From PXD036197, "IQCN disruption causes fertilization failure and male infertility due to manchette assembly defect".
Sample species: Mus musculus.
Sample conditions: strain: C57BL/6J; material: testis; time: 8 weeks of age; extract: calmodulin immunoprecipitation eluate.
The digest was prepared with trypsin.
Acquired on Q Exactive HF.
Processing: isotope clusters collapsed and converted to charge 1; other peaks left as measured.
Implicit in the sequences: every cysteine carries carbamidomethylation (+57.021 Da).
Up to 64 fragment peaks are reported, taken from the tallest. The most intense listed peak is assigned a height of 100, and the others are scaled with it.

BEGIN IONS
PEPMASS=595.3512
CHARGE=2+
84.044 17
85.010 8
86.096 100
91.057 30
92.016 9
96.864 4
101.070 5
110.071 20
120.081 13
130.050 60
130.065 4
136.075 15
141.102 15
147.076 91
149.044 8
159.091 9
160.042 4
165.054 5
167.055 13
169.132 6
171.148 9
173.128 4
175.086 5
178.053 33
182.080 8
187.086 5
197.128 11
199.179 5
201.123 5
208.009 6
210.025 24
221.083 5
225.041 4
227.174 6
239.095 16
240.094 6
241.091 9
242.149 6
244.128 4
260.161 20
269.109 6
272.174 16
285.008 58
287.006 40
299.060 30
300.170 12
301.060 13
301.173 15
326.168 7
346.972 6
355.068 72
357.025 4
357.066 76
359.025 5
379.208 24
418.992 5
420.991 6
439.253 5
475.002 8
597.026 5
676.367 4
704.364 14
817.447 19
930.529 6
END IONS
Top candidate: IQHPDLILLQ (confident, 99%)
Modifications: none
Error: +1.0 ppm
Intensity explained: 36%
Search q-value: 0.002
Neutral mass: 1188.688 Da
Peptide ends: one end was not made by the enzyme
Peak assignments: 84.044: Imm-Q-NH3 | 86.096: Imm-L/I | 101.070: Imm-Q | 110.071: Imm-H | 130.050: y1-NH3 | 147.076: y1 | 242.149: b2 | 260.161: y2 | 326.168: internal PDL | 379.208: b3 | 439.253: internal PDLI | 704.364: b6 | 817.447: b7 | 930.529: b8